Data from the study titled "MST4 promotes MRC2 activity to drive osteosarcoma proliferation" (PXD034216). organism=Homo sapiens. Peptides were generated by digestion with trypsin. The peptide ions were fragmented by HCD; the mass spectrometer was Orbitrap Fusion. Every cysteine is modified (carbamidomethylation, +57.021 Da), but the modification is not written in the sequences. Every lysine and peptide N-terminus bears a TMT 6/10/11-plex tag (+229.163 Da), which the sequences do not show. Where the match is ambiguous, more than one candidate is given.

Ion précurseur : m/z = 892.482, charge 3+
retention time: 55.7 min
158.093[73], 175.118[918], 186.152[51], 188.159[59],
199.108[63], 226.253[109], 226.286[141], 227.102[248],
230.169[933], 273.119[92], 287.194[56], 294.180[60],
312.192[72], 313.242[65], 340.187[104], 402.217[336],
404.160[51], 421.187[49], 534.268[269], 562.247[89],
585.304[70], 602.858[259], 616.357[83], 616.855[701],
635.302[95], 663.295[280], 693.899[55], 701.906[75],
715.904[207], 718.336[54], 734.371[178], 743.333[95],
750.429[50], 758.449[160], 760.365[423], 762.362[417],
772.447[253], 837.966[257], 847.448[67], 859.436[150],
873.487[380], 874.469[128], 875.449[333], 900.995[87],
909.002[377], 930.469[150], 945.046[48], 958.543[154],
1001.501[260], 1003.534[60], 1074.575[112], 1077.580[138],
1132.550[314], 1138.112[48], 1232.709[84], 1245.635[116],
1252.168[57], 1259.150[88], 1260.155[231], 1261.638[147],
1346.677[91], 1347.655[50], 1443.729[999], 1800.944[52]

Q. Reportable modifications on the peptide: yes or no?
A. No, there is none to report.

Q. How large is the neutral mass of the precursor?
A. By the relation M = (m/z − 1.00728) × 3, M is 2674.424 Da.

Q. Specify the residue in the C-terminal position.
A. The residue is arginine (R).

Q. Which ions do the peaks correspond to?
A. 158.093 y1-NH3, 175.118 y1, 199.108 PT internal, 227.102 PE internal, 230.169 tag ion, 273.119 y2-NH3, 287.194 b1, 294.180 PTL-H2O internal, 312.192 PTL internal, 340.187 PEI internal, 402.217 b2, 404.160 y3-NH3, 421.187 y3, 534.268 y4, 562.247 b3, 585.304 PTLMAA internal, 616.855 b7^2+, 635.302 a4, 663.295 b4, 715.904 b9^2+, 734.371 a5, 743.333 y6-NH3, 760.365 y6, 762.362 b5, 772.447 b10^2+, 837.966 b11^2+, 847.448 a6, 859.436 y7, 873.487 b12^2+, 875.449 b6, 900.995 y14^2+, 909.002 b13^2+, 930.469 y8, 958.543 b14^2+, 1001.501 y9, 1132.550 y10, 1232.709 b7, 1245.635 y11, 1346.677 y12, 1443.729 y13

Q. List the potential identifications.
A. GDCTVLKPTLMAAVPEIMDR
Estimated confidence: 0.99
Competing matches: none close

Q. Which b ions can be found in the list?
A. b1, b2, b3, b4, b5, b6, b7, b9, b10, b11, b12, b13 and b14.

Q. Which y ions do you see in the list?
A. y1, y3, y4, y6, y7, y8, y9, y10, y11, y12, y13 and y14.